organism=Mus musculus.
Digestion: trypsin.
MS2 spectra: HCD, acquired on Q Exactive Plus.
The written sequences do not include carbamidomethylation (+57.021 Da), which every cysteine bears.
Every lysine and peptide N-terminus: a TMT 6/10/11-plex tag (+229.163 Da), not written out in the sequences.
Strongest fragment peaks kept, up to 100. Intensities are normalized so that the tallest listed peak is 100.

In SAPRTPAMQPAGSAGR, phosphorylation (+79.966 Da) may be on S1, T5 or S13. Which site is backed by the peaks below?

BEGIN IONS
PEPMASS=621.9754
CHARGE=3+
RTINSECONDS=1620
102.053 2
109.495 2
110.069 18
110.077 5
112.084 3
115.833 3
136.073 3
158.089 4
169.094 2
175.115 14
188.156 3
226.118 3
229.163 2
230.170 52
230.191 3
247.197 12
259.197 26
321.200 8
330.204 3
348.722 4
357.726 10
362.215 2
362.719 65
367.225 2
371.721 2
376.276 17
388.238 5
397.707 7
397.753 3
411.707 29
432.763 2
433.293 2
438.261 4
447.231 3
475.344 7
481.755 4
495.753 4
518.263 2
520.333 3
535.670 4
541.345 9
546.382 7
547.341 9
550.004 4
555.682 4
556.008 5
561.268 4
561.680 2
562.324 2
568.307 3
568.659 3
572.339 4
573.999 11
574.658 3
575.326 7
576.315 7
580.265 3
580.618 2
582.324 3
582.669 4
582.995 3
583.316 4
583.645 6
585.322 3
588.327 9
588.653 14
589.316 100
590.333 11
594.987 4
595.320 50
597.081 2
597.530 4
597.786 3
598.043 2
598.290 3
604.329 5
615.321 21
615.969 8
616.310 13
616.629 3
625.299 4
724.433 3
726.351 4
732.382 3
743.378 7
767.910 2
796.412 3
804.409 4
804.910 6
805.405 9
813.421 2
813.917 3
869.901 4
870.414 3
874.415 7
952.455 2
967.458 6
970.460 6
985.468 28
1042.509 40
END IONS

Site: T5. Peptide: SAPRT[Phospho]PAMQPAGSAGR. The fragment evidence, b4²⁺ at 321.200 and b2 at 388.238, agrees with T5 but not with S1. The site that agrees with b5²⁺ at 411.707, y7 at 615.321 and y11 at 1042.509 is T5 and not S13.

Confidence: very strong
Peaks accounted for:
175.12  y1
447.23  y5
518.26  y6
615.32  y7
743.38  y8
874.42  y9
1042.51  y11
388.24  b2
321.20  b4²⁺
411.71  b5²⁺
495.75  b7²⁺
561.27  b8²⁺
625.30  b9²⁺
598.29  y7-NH3
726.35  y8-NH3
724.43  b5-H3PO4
362.72  b5-H3PO4²⁺
576.32  b9-H3PO4²⁺
732.38  b13-H3PO4²⁺
767.91  b14-H3PO4²⁺
796.41  b15-H3PO4²⁺
589.32  p-H3PO4³⁺
615.97  p-H2O³⁺
226.12  int. QP
230.17  intact tag